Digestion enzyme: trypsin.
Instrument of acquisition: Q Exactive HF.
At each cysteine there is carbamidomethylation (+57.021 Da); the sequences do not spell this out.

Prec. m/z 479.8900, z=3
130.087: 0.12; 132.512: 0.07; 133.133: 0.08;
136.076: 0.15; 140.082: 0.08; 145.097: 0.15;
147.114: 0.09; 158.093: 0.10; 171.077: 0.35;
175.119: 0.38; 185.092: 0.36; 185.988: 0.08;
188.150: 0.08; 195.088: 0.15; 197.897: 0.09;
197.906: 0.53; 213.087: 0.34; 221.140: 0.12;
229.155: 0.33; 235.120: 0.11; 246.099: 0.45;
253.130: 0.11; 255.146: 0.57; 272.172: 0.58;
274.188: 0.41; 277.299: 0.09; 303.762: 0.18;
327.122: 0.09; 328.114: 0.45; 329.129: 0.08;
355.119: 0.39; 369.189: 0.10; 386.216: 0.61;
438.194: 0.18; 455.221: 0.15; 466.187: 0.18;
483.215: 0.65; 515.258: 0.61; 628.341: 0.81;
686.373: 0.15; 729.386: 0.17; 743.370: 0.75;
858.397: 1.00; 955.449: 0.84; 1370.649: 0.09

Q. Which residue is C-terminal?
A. Arginine, i.e. R.

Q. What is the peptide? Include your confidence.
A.
1) KGCHPDDIENPR (99%)

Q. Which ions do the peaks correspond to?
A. y1-NH3 = 158.093, y1 = 175.119, int PD-CO = 185.092, int PD = 213.087, int HP = 235.120, y2-NH3 = 255.146, y2 = 272.172, int PDD = 328.114, b3-NH3 = 329.129, int GCH = 355.119, y3-NH3 = 369.189, y3 = 386.216, a4 = 455.221, b4-NH3 = 466.187, b4 = 483.215, y4 = 515.258, y5 = 628.341, y6 = 743.370, y7 = 858.397, y8 = 955.449